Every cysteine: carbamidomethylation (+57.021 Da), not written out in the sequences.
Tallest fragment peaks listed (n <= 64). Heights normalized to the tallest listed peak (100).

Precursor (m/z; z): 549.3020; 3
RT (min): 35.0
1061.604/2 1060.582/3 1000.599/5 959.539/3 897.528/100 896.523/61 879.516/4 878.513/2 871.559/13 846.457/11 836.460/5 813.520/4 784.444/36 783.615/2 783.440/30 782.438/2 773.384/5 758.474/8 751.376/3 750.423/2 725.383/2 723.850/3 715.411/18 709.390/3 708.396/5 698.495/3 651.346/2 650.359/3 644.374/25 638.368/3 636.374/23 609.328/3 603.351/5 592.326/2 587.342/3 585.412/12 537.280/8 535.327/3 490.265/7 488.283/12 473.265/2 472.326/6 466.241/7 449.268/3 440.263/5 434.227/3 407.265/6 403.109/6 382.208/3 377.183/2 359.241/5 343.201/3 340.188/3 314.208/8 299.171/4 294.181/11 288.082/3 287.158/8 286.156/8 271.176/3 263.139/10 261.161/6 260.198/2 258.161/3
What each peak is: 359.241 = y3 +LAR, 488.283 = y4 +E, 294.181 = y5(2+) +V, 644.374 = y6 +G, 715.411 = y7 +A, 846.457 = y8 +M, 959.539 = y9 +L, 1060.582 = y10 +T, 299.171 = b4, 782.438 = b9-H2O, 271.176 = a4
Assignment: GLGAVSTTLMAGVELAR - 0.99
Calculated mass: 1644.8869 Da
Cleavages seen: 9 of 16
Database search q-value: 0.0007
Taxon: Myxococcus xanthus
Precursor neutral mass: 1644.884 Da
Specificity: one end was not made by the enzyme

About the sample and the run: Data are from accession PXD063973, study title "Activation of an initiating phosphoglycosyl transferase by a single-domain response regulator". Origin (species): Myxococcus xanthus DK 1622. The sample: strain: DK1622 background; material: cells. enzyme=trypsin. Recorded with HCD fragmentation (instrument: Orbitrap Exploris 480).